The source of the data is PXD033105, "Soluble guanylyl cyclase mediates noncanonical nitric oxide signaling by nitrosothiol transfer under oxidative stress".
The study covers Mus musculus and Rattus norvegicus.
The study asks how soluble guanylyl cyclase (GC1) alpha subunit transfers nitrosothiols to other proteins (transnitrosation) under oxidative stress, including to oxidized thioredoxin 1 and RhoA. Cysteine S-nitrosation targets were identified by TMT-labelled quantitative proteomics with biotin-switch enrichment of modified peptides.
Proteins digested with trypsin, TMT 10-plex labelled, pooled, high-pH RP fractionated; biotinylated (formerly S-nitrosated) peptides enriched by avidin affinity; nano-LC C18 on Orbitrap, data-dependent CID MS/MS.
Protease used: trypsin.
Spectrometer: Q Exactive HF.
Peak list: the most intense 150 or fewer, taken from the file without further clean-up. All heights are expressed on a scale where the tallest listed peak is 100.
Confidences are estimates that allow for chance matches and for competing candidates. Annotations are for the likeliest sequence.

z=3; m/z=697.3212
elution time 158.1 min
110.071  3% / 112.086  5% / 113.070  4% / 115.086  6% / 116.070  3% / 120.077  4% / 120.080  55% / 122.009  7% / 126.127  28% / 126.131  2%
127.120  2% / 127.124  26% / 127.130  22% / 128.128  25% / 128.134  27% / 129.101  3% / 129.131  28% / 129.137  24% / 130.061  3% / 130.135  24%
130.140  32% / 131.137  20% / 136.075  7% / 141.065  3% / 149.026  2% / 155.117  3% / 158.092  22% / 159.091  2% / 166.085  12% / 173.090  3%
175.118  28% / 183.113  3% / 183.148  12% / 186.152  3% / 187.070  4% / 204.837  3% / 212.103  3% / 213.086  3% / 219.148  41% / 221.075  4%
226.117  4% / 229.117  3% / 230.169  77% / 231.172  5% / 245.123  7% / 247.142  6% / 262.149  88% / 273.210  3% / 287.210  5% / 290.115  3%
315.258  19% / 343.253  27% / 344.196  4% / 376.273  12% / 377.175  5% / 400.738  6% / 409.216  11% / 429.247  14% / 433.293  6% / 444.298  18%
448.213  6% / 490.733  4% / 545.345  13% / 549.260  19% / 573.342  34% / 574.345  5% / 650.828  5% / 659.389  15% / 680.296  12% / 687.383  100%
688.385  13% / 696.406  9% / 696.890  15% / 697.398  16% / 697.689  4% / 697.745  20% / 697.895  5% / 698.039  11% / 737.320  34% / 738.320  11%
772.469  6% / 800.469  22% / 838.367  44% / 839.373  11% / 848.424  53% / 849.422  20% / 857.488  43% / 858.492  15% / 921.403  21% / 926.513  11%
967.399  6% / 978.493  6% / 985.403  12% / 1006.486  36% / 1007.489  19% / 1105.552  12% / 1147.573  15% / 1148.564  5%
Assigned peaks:
| m/z | ion |
|---|---|
| 112.086 | imm. R-NH3 |
| 126.127 | reporter ion |
| 126.131 | reporter ion |
| 127.120 | reporter ion |
| 127.124 | reporter ion |
| 127.130 | reporter ion |
| 128.128 | reporter ion |
| 128.134 | reporter ion |
| 129.131 | reporter ion |
| 129.137 | reporter ion |
| 130.135 | reporter ion |
| 130.140 | reporter ion |
| 131.137 | reporter ion |
| 158.092 | y1-NH3 |
| 173.090 | int TA |
| 175.118 | y1 |
| 187.070 | int AD |
| 230.169 | intact tag |
| 231.172 | intact tag iso1 |
| 245.123 | y2-NH3 |
| 262.149 | y2 |
| 290.115 | int TGM |
| 315.258 | a1 |
| 343.253 | b1 |
| 377.175 | y3 |
| 444.298 | b2 |
| 448.213 | y4 |
| 545.345 | a3 |
| 549.260 | y5 |
| 573.342 | b3 |
| 574.345 | b3 iso1 |
| 659.389 | a4 |
| 680.296 | y6 |
| 687.383 | b4 |
| 688.385 | b4 iso1 |
| 737.320 | y7 |
| 738.320 | y7 iso1 |
| 772.469 | a5 |
| 800.469 | b5 |
| 838.367 | y8 |
| 839.373 | y8 iso1 |
| 857.488 | b6 |
| 858.492 | b6 iso1 |
| 921.403 | y9-CH4SO |
| 967.399 | y9-H2O |
| 978.493 | a7 |
| 985.403 | y9 |
| 1006.486 | b7 |
| 1007.489 | b7 iso1 |
| 1105.552 | b8 |
Top candidate: (tmt)-ITENIGC(mmts)VM(ox)TGMTADSR [very high]
Mods: a TMT 6/10/11-plex tag on the N-terminus, methylthio (MMTS) blocking on C7 and oxidation on M9 | Theoretical neutral mass: 2088.9515 Da | Mass error: -4.7 ppm | Intensity explained: 70% | Protein's organism: Rattus norvegicus | Measured neutral mass: 2088.942 Da